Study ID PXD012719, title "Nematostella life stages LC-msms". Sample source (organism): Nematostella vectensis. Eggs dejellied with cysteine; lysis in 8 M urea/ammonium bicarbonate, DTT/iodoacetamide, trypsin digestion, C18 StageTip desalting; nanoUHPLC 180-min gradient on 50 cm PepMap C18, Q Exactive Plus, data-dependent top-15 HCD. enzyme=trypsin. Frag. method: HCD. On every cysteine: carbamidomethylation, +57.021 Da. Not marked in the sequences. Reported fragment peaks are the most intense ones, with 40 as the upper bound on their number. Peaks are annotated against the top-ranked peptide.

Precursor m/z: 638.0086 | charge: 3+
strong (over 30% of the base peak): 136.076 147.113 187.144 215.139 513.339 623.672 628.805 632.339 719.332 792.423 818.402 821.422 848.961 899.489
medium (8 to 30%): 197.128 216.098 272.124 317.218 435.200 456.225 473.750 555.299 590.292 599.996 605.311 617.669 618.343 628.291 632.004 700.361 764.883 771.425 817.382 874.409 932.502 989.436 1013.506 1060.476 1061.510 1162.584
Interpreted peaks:
y1: 147.113
b2: 216.098
y3: 317.218
y5: 513.339
y16^3+: 599.996
prec-H2O^3+: 632.004
prec-NH3^3+: 632.339
y7: 771.425
y14^2+: 792.423
b15-NH3^2+: 818.402
y15^2+: 848.961
y16^2+: 899.489
b9: 1013.506
Proposed peptide: (carb)-ATITRPNTDKEEPVGLK
Confidence: moderate, 80%
Measured neutral mass: 1911.004 Da